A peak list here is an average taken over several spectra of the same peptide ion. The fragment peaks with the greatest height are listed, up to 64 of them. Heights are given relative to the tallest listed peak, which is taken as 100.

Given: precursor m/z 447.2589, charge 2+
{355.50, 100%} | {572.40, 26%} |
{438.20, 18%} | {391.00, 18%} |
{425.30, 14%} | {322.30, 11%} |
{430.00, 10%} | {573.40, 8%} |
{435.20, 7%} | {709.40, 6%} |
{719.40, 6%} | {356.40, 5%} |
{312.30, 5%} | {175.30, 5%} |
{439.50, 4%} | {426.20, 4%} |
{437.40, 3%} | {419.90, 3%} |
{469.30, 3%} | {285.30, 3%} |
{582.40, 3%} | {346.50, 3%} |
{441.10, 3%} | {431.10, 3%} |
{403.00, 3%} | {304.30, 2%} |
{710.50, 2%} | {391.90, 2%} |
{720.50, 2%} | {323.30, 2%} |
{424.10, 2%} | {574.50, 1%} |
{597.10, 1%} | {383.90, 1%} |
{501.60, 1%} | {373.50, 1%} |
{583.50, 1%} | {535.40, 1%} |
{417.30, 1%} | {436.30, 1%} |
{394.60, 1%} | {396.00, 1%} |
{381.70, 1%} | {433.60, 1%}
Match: IAHFIHR
Estimated probability: 0.99
Modified residues: none
Molecular formula: C42H64N14O8
Order taken from the database: none
Explained peaks:
{355.50, 100%} = y5++ | {572.40, 26%} = y4+ |
{438.20, 18%} = prec-H2O++ | {391.00, 18%} = y6++ |
{425.30, 14%} = y3+ | {322.30, 11%} = b3+ |
{430.00, 10%} = ? | {573.40, 8%} = y4+ iso1 |
{435.20, 7%} = ? | {709.40, 6%} = y5+ |
{719.40, 6%} = b6+ | {356.40, 5%} = ? |
{312.30, 5%} = y2+ | {175.30, 5%} = y1+ |
{439.50, 4%} = ? | {426.20, 4%} = y3+ iso1 |
{437.40, 3%} = ? | {419.90, 3%} = ? |
{469.30, 3%} = b4+ | {285.30, 3%} = ? |
{582.40, 3%} = b5+ | {346.50, 3%} = ? |
{441.10, 3%} = ? | {431.10, 3%} = ? |
{403.00, 3%} = ? | {304.30, 2%} = b3-H2O+ |
{710.50, 2%} = y5+ iso1 | {391.90, 2%} = ? |
{720.50, 2%} = b6+ iso1 | {323.30, 2%} = ? |
{424.10, 2%} = ? | {574.50, 1%} = ? |
{597.10, 1%} = ? | {383.90, 1%} = ? |
{501.60, 1%} = ? | {373.50, 1%} = ? |
{583.50, 1%} = b5+ iso1 | {535.40, 1%} = ? |
{417.30, 1%} = ? | {436.30, 1%} = ? |
{394.60, 1%} = ? | {396.00, 1%} = ? |
{381.70, 1%} = ? | {433.60, 1%} = ?

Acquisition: The sample was taken from Rattus norvegicus. Fragmentation used: CID. Low-resolution MS/MS; allow 0.5 m/z on fragment masses.